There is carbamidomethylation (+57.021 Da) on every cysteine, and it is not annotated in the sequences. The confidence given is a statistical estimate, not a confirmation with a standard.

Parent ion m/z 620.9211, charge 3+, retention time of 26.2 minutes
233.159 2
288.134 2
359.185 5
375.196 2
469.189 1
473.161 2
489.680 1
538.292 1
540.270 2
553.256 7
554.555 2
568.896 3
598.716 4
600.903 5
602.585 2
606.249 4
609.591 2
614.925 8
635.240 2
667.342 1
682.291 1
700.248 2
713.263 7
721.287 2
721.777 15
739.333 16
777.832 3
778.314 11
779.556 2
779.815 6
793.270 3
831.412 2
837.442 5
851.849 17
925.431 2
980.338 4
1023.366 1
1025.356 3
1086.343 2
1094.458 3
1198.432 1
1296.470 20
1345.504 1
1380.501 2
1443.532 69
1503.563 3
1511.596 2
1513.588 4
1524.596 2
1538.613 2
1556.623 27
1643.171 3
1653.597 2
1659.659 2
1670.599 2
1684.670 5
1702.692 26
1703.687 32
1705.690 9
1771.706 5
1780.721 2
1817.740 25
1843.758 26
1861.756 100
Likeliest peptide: GTFLFTSESVGEGHPDK, carrying an iron(III) ion in place of three protons (+52.911 Da) at an undetermined site (prob. 40%)
Fragment ions:
| m/z | ion |
|---|---|
| 1703.687 | y15 isotope |
| 1702.692 | y15 |
| 851.849 | y15++ |
| 739.333 | y7 |
| 721.777 | y13++ |
| 778.314 | y14++ |
| 614.925 | prec-H2O+++ |
| 713.263 | y13-NH3++ |
| 1684.670 | y15-H2O |
| 1538.613 | y14-NH3 |
| 288.134 | b3-H2O |
| 925.431 | y9 |
| 1023.366 | b9 |
| 667.342 | b6 |

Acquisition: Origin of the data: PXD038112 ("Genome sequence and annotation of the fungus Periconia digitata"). Sample from Periconia digitata. Recorded for this sample: strain: Y3 (CNCM I-4278); material: mycelium. Protein cleavage by trypsin. Instrument = timsTOF Pro.